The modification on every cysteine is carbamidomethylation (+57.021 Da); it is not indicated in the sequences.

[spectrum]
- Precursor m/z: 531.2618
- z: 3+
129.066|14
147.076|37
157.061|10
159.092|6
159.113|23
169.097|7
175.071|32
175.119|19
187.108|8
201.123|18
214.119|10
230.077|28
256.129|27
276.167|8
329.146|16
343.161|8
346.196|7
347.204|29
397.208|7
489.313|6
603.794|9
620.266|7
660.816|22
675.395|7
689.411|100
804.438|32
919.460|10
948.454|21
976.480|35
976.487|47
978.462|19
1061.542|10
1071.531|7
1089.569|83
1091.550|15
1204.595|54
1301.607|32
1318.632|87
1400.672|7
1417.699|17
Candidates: none found
Measured neutral mass: 1590.764 Da

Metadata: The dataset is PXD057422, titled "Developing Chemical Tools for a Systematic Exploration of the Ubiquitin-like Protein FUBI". Sample source (organism): Homo sapiens. The protease used was trypsin. Measured on Orbitrap Exploris 480. Charge deconvolution was applied to those fragments whose charge was readable.